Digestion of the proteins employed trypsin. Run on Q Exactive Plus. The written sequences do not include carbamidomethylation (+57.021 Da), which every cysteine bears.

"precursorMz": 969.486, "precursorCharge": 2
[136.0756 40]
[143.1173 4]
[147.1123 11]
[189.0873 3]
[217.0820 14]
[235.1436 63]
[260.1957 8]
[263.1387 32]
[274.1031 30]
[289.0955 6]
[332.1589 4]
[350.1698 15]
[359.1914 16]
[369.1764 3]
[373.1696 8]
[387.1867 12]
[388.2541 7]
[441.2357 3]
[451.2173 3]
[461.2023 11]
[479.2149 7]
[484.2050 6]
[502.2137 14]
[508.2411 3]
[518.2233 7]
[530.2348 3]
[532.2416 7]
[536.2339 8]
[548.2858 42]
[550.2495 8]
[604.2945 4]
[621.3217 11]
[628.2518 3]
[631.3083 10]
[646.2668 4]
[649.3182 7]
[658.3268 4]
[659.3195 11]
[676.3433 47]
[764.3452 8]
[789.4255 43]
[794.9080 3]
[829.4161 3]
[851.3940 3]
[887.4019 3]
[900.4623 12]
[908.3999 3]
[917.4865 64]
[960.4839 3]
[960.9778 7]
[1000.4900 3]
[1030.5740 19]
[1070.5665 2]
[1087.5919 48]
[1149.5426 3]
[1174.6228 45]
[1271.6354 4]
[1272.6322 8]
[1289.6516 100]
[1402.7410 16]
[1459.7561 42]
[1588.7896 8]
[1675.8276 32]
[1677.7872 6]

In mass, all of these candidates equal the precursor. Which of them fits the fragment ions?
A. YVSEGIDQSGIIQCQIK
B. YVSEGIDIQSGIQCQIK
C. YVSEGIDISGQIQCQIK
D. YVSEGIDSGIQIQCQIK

D - YVSEGIDSGIQIQCQIK.

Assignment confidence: 0.99
Annotated peaks: 1289.6516 y11; 917.4865 y7; 235.1436 a2; 1087.5919 y9; 676.3433 y5; 1174.6228 y10; 789.4255 y6; 1459.7561 y13; 548.2858 y4; 136.0756 imm Y; 263.1387 b2; 1675.8276 y15; 274.1031 internal-SEG; 1030.5740 y8; 1402.7410 y12; 350.1698 b3; 217.0820 internal-SE; 900.4623 y7-17; 387.1867 internal-SEGI; 659.3195 y5-17; 147.1123 y1; 621.3217 a6; 461.2023 b4-18; 631.3083 b6-18; 536.2339 b5; 764.3452 b7; 373.1696 internal-VSEG; 1272.6322 y11-17; 260.1957 y2; 1588.7896 y14; 649.3182 b6; 479.2149 b4; 960.9778 precursor-17^2+; 518.2233 b5-18; 388.2541 y3; 289.0955 internal-QC; 332.1589 b3-18; 1271.6354 y11-18; 1149.5426 b11; 960.4839 precursor-18^2+; 189.0873 internal-SE-28; 908.3999 b9; 829.4161 y15-18^2+; 451.2173 a4; 508.2411 a5; 794.9080 y14^2+; 530.2348 internal-QIQC; 1070.5665 y9-17